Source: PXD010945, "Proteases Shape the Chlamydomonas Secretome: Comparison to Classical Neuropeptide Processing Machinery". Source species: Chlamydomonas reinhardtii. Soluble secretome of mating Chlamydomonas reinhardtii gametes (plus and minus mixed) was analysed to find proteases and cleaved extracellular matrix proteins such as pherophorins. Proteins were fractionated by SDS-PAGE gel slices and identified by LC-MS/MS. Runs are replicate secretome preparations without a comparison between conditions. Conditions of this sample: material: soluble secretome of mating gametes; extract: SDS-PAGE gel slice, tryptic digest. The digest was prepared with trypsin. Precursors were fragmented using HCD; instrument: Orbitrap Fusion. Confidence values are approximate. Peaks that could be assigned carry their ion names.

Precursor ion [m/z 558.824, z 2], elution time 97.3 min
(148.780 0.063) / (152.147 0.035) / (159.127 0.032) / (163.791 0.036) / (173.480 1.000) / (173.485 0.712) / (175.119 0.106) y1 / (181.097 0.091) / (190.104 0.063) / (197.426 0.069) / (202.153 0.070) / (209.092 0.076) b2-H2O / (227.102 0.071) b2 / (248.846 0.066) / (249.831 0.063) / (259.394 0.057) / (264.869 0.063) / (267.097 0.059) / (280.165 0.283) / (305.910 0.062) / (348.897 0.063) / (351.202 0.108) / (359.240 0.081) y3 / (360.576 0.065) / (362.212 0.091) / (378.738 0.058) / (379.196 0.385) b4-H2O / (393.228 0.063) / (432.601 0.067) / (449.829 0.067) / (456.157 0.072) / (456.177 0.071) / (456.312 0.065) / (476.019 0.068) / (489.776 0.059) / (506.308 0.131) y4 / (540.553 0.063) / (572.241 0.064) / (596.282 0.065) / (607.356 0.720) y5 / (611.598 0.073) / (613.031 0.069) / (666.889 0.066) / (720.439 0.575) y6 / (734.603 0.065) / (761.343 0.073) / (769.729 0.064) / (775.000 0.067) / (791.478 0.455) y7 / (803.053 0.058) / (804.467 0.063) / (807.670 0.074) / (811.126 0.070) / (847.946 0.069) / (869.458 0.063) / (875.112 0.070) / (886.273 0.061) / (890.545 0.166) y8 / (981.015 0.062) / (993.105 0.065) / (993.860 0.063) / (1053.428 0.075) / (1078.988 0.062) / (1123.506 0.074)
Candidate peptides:
1. EPVALTFALR - 0.99
Molecular formula: C52H85N13O14 | Calculated monoisotopic mass: 1115.6339 Da | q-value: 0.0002 | Protein's organism: Chlamydomonas reinhardtii | Measured neutral mass: 1115.633 Da | Order not fixed by the main ion series: E1-P2, A8-L9